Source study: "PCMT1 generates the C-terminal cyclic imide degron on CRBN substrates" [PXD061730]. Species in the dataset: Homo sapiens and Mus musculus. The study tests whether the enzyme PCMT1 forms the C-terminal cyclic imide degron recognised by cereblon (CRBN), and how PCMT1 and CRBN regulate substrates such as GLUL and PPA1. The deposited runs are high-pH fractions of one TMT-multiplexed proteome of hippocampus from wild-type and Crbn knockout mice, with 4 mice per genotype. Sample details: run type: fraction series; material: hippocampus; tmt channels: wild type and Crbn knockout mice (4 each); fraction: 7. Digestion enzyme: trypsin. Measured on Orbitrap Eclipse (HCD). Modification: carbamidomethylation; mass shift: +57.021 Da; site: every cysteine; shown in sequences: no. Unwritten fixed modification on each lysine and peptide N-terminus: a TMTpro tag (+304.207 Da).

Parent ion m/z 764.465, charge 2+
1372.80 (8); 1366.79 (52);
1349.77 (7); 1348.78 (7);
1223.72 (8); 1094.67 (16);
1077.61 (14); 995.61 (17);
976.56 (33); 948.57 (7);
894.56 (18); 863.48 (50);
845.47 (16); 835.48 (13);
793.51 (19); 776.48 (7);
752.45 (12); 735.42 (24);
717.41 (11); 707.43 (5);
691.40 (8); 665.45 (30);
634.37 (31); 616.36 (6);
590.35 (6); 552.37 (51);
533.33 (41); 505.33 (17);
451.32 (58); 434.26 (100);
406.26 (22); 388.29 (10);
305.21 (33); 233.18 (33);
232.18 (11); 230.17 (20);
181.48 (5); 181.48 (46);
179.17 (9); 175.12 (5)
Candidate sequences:
- EVTTQLTK [99%]
Matched intensity: 72% | Cleavages seen: 7 of 7 | Protein match: Protein tweety homolog 2 (Ttyh2, Q3TH73) | Precursor neutral mass: 1526.915 Da | Residues whose order the peaks leave open: none
What each peak is: b(1) at 434.26, y(1) at 451.32, y(2) at 552.37, b(5) at 863.48, b(2) at 533.33, b(6) at 976.56, whole tag at 305.21, b(3) at 634.37, y(3) at 665.45, b(4) at 735.42, a(1) at 406.26, y(4) at 793.51, y(5) at 894.56, a(2) at 505.33, y(6) at 995.61, b(5)-H2O at 845.47, y(7) at 1094.67, b(7) at 1077.61, a(5) at 835.48, b(4)-H2O at 717.41, y(4)-NH3 at 776.48, a(6) at 948.57, b(3)-H2O at 616.36, a(4) at 707.43